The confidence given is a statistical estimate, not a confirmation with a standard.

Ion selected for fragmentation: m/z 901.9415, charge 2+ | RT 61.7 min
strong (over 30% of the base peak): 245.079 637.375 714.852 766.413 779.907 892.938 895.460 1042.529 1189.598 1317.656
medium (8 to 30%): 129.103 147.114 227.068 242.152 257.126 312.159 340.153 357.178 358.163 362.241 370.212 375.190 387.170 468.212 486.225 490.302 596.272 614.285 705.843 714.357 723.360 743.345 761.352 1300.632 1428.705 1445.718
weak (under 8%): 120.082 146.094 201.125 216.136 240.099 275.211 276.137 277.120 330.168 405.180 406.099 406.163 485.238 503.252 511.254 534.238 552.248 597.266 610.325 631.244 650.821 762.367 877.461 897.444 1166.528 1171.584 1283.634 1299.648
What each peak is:
* 147.114 = y1 +K
* 275.211 = y2 +K
* 362.241 = y3 +S
* 490.302 = y4 +Q
* 637.375 = y5 +F
* 766.413 = y6 +E
* 895.460 = y7 +E
* 1042.529 = y8 +F
* 1189.598 = y9 +F
* 1317.656 = y10 +Q
* 1445.718 = y11 +Q
* 723.360 = y11++
* 779.907 = y12++ +I
* 245.079 = b2 +ED
* 358.163 = b3 +I
* 486.225 = b4 +Q
* 614.285 = b5 +Q
* 761.352 = b6 +F
* 129.103 = y1-H2O
* 1171.584 = y9-H2O
* 1299.648 = y10-H2O
* 1300.632 = y10-NH3
* 650.821 = y10-NH3++
* 1428.705 = y11-NH3
* 714.357 = y11-H2O++
* 714.852 = y11-NH3++
* 227.068 = b2-H2O
* 340.153 = b3-H2O
* 468.212 = b4-H2O
* 596.272 = b5-H2O
* 743.345 = b6-H2O
* 330.168 = a3
* 892.938 = parent-H2O++
* 216.136 = int. SK
* 242.152 = int. IQ
* 257.126 = int. QQ
* 276.137 = int. QF
* 277.120 = int. FE
* 357.178 = int. DIQ
* 370.212 = int. IQQ
* 387.170 = int. EFQ-H2O
* 405.180 = int. EFQ
* 406.163 = int. FEE
* 485.238 = int. DIQQ
* 552.248 = int. QFFE
* 120.082 = F immonium
Top candidate: EDIQQFFEEFQSKK
Reliability: secure, 99%
Next best: none close
Mods: none
Calculated mass: 1801.8523 Da
Precursor mass error: +9.0 ppm

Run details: The biological material was derived from Homo sapiens. Digestion protease: trypsin. Acquired with HCD fragmentation.